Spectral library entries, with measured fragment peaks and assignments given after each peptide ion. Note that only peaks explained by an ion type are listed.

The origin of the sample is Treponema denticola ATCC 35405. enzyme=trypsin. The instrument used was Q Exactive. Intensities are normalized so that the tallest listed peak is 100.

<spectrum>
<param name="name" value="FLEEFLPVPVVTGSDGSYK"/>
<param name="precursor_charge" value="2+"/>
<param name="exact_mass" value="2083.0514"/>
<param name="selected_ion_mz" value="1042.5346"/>
<mz>120.081 129.102 136.075 147.113 169.133 197.128 215.138 233.164 241.081 243.133 249.123 259.091 261.159 277.118 294.181 296.196 310.176 345.178 361.135 372.178 388.149 390.202 393.249 397.244 406.160 454.226 491.251 492.318 501.234 519.246 569.254 638.318 666.312 713.309 796.345 814.356 913.424 1091.536 1109.546 1287.657 1305.666</mz>
<rel>100.0 9.2 8.0 9.5 45.7 64.6 9.9 85.4 12.5 31.0 12.1 45.6 87.7 36.6 8.0 40.1 12.6 11.2 8.8 30.2 27.8 46.7 17.2 12.3 50.6 35.0 13.6 9.4 12.2 40.6 13.9 15.9 9.3 37.0 7.6 51.3 32.6 13.8 89.8 6.6 61.1</rel>
<ion>"F immonium" "y(1)-H2O" "Y immonium" "y(1)" "PV-CO internal" "PV internal" "LE-CO internal" "a(2)" "EE-H2O internal" "LE internal" "EF-CO internal" "EE internal" "b(2)" "EF internal" "PVP internal" "VPV internal" "y(2)" "VTGS internal" "TGSD internal" "LEE internal" "EEF-H2O internal" "b(3)" "PVPV internal" "PVVT internal" "EEF internal" "y(4)" "a(4)" "PVPVV internal" "b(4)-H2O" "b(4)" "y(5)" "a(5)" "b(5)" "y(7)" "y(8)-H2O" "y(8)" "y(9)" "y(11)-H2O" "y(11)" "y(13)-H2O" "y(13)"</ion>
</spectrum>
Estimated probability: 0.99

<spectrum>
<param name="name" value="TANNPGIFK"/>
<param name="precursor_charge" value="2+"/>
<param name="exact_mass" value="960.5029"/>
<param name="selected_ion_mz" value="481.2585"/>
<mz>120.081 129.102 130.086 145.097 147.113 155.082 173.092 186.087 201.098 212.103 229.093 268.165 269.124 276.171 281.173 287.134 294.182 300.130 382.208 383.166 384.152 407.265 415.233 464.284 561.340 675.384 772.399 789.423 860.464</mz>
<rel>10.5 25.7 12.0 100.0 19.8 21.3 26.6 4.8 3.0 6.9 11.7 23.7 9.2 6.4 1.4 1.7 29.4 1.1 1.4 9.3 1.4 6.7 8.5 6.0 54.8 4.7 3.3 9.1 3.0</rel>
<ion>"F immonium" "y(1)-H2O" "y(1)-NH3" "a(2)" "y(1)" "b(2)-H2O" "b(2)" "AN internal" "NN-CO internal" "NP internal" "NN internal" "PGI internal" "b(3)-H2O" "y(2)-H2O" "y(5)(2+)" "b(3)" "y(2)" "ANN internal" "NPGI internal" "b(4)-H2O" "b(4)-NH3" "y(3)" "PGIF internal" "y(4)" "y(5)" "y(6)" "y(7)-NH3" "y(7)" "y(8)"</ion>
</spectrum>
Estimated probability: 0.99

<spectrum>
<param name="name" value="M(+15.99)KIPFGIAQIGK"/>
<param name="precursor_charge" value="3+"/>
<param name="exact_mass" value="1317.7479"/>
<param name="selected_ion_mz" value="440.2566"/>
<mz>120.081 129.102 130.086 143.118 147.113 157.134 171.113 183.149 185.128 186.125 187.108 200.103 204.134 211.144 212.140 217.134 242.150 245.128 276.136 302.150 313.188 317.218 325.224 370.209 371.212 389.221 422.277 427.266 428.249 445.277 486.274 516.315 626.365 686.420 690.362</mz>
<rel>100.0 58.4 26.4 20.7 37.7 11.7 15.1 3.5 13.4 8.8 4.0 40.3 41.0 4.0 7.2 13.1 6.6 10.7 16.4 8.4 8.7 35.4 9.6 7.8 10.7 42.0 6.2 8.2 12.3 7.0 9.2 39.0 7.5 15.1 20.3</rel>
<ion>"F immonium" "y(1)-H2O" "y(1)-NH3" "GI-CO internal" "y(1)" "IA-CO internal" "GI internal" "IP-CO internal" "IA internal" "y(2)-H2O" "y(2)-NH3" "AQ internal" "y(2)" "IP internal" "b(2)-CH4SO" "PF-CO internal" "QI internal" "PF internal" "b(2)" "PFG internal" "IAQ internal" "y(3)" "b(3)-CH4SO" "GIAQ internal" "b(3)-H2O" "b(3)" "b(4)-CH4SO" "y(4)-H2O" "y(4)-NH3" "y(4)" "b(4)" "y(5)" "b(6)-CH4SO" "y(7)" "b(6)"</ion>
</spectrum>
Estimated probability: 0.99

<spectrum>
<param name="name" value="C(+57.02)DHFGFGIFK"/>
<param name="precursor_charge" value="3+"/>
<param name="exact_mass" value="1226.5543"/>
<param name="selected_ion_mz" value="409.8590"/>
<mz>120.081 129.102 130.086 133.043 143.118 147.113 171.113 177.103 204.134 205.097 225.099 253.093 262.119 285.135 294.181 395.113 413.123 464.287 589.221 617.213</mz>
<rel>100.0 32.8 18.6 2.5 7.6 24.0 2.5 2.1 4.8 2.0 1.8 3.9 1.8 1.4 18.5 4.4 7.1 6.0 1.5 2.5</rel>
<ion>"F immonium" "y(1)-H2O" "y(1)-NH3" "a(1)" "GI-CO internal" "y(1)" "GI internal" "FG-CO internal" "y(3)(2+)" "FG internal" "DH-CO internal" "DH internal" "GFG internal" "HF internal" "y(2)" "b(3)-H2O" "b(3)" "y(4)" "a(5)" "b(5)"</ion>
</spectrum>
Estimated probability: 0.99

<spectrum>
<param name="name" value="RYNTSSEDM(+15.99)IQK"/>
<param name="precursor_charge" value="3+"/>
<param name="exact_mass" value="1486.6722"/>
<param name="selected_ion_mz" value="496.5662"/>
<mz>129.102 130.086 136.076 147.113 257.162 258.145 275.174 292.177 320.172 406.218 434.217 507.266 517.252 535.263 650.319 802.397</mz>
<rel>100.0 41.3 37.1 39.1 3.7 17.8 4.2 7.2 18.2 8.4 26.0 11.8 15.8 16.7 8.1 6.6</rel>
<ion>"y(1)-H2O" "y(1)-NH3" "Y immonium" "y(1)" "y(2)-H2O" "y(2)-NH3" "y(2)" "a(2)" "b(2)" "a(3)" "b(3)" "a(4)" "b(4)-H2O" "b(4)" "y(5)" "y(7)-CH4SO"</ion>
</spectrum>
Estimated probability: 0.99

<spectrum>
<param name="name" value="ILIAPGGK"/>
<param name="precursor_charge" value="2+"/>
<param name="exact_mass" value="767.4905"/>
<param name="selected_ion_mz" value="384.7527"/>
<mz>129.102 130.086 141.102 147.113 155.082 157.134 169.097 185.129 186.123 187.108 199.180 204.134 212.103 226.119 227.175 243.146 261.156 283.139 340.197 358.208 429.245 542.329 655.416</mz>
<rel>42.6 7.0 3.0 13.1 3.4 8.0 3.0 5.1 5.0 2.1 39.4 11.8 7.7 1.2 14.4 1.2 20.6 2.2 7.4 100.0 20.6 10.3 2.8</rel>
<ion>"y(1)-H2O" "y(1)-NH3" "AP-CO internal" "y(1)" "PG internal" "IA-CO internal" "AP internal" "IA internal" "y(2)-H2O" "y(2)-NH3" "a(2)" "y(2)" "PGG internal" "APG internal" "b(2)" "y(3)-H2O" "y(3)" "APGG internal" "y(4)-H2O" "y(4)" "y(5)" "y(6)" "y(7)"</ion>
</spectrum>
Estimated probability: 0.99